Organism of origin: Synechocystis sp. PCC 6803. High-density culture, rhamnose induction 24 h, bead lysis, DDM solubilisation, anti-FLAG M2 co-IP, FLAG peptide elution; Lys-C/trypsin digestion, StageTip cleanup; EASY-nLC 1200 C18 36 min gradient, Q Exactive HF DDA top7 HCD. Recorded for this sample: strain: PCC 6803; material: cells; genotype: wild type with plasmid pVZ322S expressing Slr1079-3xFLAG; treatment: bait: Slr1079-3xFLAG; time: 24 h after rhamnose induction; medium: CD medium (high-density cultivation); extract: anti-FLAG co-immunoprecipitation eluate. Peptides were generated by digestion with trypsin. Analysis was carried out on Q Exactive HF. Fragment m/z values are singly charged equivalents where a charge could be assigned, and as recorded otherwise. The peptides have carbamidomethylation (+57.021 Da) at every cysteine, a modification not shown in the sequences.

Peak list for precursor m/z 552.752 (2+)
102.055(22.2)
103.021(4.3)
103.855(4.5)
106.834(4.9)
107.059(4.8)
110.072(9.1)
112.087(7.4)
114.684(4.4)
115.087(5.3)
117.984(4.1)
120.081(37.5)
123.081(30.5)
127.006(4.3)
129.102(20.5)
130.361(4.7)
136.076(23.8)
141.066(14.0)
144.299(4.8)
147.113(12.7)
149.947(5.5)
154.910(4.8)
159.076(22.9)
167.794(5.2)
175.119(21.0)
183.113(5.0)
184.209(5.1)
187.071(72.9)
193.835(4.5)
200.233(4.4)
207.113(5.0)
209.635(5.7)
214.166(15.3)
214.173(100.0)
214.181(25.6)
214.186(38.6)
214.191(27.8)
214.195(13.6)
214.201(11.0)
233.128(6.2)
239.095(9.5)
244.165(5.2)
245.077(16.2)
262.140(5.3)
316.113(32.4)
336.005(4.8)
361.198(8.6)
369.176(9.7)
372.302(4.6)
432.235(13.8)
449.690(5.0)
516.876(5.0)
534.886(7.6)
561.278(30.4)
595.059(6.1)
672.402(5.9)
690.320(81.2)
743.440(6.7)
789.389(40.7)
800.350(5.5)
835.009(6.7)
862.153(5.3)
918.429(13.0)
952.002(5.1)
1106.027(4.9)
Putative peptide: ADEVEEAWR
Confidence in the match: 99%
Intensity explained: 38%
Cleavages seen: 7 of 8
From protein: Glucose-6-phosphate 1-dehydrogenase (zwf, P73411)
Organism: Synechocystis sp.
Precursor neutral mass: 1103.489 Da
Residues the ladder does not order: A1-D2
Assigned peaks:
102.055(22.2) "imm E"
103.021(4.3) "?"
103.855(4.5) "?"
106.834(4.9) "?"
107.059(4.8) "?"
110.072(9.1) "?"
112.087(7.4) "imm R-NH3"
114.684(4.4) "?"
115.087(5.3) "?"
117.984(4.1) "?"
120.081(37.5) "?"
123.081(30.5) "?"
127.006(4.3) "?"
129.102(20.5) "?"
130.361(4.7) "?"
136.076(23.8) "?"
141.066(14.0) "?"
144.299(4.8) "?"
147.113(12.7) "?"
149.947(5.5) "?"
154.910(4.8) "?"
159.076(22.9) "a2+"
167.794(5.2) "?"
175.119(21.0) "y1+"
183.113(5.0) "?"
184.209(5.1) "?"
187.071(72.9) "b2+"
193.835(4.5) "?"
200.233(4.4) "?"
207.113(5.0) "?"
209.635(5.7) "?"
214.166(15.3) "?"
214.173(100.0) "?"
214.181(25.6) "?"
214.186(38.6) "?"
214.191(27.8) "?"
214.195(13.6) "?"
214.201(11.0) "?"
233.128(6.2) "?"
239.095(9.5) "?"
244.165(5.2) "?"
245.077(16.2) "?"
262.140(5.3) "?"
316.113(32.4) "b3+"
336.005(4.8) "?"
361.198(8.6) "y2+"
369.176(9.7) "?"
372.302(4.6) "?"
432.235(13.8) "y3+"
449.690(5.0) "?"
516.876(5.0) "?"
534.886(7.6) "?"
561.278(30.4) "y4+"
595.059(6.1) "?"
672.402(5.9) "?"
690.320(81.2) "y5+"
743.440(6.7) "?"
789.389(40.7) "y6+"
800.350(5.5) "?"
835.009(6.7) "?"
862.153(5.3) "?"
918.429(13.0) "y7+"
952.002(5.1) "?"
1106.027(4.9) "?"